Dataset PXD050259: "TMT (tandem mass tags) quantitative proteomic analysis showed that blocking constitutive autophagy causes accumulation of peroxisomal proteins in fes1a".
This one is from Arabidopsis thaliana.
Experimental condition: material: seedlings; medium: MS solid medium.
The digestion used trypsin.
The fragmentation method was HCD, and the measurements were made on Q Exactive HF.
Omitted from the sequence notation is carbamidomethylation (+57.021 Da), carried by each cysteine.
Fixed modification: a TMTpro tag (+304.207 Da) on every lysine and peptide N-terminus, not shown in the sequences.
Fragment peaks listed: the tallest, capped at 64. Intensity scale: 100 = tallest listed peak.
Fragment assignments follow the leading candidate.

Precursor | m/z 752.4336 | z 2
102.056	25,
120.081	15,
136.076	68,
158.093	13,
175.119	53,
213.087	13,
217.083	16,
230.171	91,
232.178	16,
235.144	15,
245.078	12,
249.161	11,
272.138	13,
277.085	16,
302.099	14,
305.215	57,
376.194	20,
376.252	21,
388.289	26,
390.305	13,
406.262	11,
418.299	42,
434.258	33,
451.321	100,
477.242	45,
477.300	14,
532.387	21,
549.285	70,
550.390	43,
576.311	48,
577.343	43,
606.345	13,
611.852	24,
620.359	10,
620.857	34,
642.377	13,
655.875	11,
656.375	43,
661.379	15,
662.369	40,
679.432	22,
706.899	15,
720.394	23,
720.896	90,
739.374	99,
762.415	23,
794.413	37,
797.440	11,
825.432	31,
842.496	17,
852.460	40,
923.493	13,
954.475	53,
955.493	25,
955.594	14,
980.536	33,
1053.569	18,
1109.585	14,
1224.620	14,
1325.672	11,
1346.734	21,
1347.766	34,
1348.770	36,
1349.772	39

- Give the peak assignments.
  451.321 y1+ +K, 550.390 y2+ +V, 679.432 y3+ +E, 842.496 y4+ +Y, 434.258 b1+ +E, 549.285 b2+ +D, 662.369 b3+ +L, 825.432 b4+ +Y, 954.475 b5+ +E, 406.262 a1+, 797.440 a4+, 102.056 imm(E), 136.076 imm(Y), 305.215 cleaved tag

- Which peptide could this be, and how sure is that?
  EDLYEVK, near certain, 99%